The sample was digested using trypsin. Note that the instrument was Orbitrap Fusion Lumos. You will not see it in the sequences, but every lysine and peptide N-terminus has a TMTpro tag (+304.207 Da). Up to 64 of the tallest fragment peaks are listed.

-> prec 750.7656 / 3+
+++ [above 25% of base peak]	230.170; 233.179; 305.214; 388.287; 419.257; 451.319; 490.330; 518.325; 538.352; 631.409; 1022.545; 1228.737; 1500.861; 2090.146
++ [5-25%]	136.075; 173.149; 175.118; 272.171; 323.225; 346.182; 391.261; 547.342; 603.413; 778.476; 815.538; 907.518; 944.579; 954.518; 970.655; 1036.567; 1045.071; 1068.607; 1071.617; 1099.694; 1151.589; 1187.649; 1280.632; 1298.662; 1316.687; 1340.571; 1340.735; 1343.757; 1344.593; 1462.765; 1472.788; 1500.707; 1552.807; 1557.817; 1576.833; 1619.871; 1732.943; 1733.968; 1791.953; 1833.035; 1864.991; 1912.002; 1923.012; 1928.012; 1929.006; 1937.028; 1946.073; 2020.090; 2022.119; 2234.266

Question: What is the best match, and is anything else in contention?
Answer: NVIFEDEEKSK [0.99]

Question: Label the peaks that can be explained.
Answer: 305.214 [intact tag], 391.261 [a1], 419.257 [b1], 451.319 [y1], 490.330 [a2], 518.325 [b2], 538.352 [y2], 603.413 [a3], 631.409 [b3], 778.476 [b4], 907.518 [b5], 970.655 [y3], 1022.545 [b6], 1099.694 [y4], 1151.589 [b7], 1228.737 [y5], 1280.632 [b8], 1343.757 [y6], 1619.871 [y8], 1732.943 [y9]

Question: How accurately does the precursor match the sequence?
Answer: +1.1 ppm, based on a calculated m/z of 750.7648.

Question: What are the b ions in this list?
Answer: b1, b2, b3, b4, b5, b6, b7 and b8.

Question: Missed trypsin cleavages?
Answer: 1 missed: after K9.

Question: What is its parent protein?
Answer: ADP-ribosylation factor-binding protein GGA1 (Gga1, Q8R0H9), residues 166 to 176.